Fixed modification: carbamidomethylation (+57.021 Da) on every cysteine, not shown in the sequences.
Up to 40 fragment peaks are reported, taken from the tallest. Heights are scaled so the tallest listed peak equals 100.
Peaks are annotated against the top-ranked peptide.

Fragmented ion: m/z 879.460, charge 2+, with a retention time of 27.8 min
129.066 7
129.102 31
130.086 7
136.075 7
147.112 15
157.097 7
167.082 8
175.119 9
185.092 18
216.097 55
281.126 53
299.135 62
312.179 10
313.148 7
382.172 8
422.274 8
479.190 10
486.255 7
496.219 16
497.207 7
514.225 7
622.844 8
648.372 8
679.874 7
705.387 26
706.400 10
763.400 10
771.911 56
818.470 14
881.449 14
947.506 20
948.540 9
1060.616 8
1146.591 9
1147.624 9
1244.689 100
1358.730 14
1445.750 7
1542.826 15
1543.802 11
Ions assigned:
129.102 y1-H2O
130.086 y1-NH3
147.112 y1
157.097 PS-CO internal
167.082 PS-H2O internal
185.092 PS internal
216.097 b2
281.126 NPS-H2O internal
299.135 NPS internal
313.148 b3
382.172 b4-H2O
422.274 y3
496.219 b5-H2O
497.207 b5-NH3
514.225 b5
622.844 y11++
648.372 y5
679.874 y12++
705.387 y6
763.400 y14-NH3++
771.911 y14++
818.470 y7
947.506 y8
1060.616 y9
1147.624 y10
1244.689 y11
1358.730 y12
1445.750 y13
1542.826 y14
Possible identities: {"TNPSNPSIELGPEFKK": "confident"}
Modifications: none | Formula: C78H124N20O26 | Explained intensity: 86% | Measured neutral mass: 1756.905 Da | Residues the ladder does not order: T1-N2, P12-E13, F14-K15

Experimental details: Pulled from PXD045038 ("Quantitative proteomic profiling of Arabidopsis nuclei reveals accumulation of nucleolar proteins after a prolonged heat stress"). Taxon: Arabidopsis thaliana. Sample details: strain: Col-0; material: seedling nuclei; time: 15-day-old seedlings; medium: MS medium with 1% sucrose; extract: nuclear protein extract. Protease for the digest: trypsin. MS instrument: Q Exactive Plus.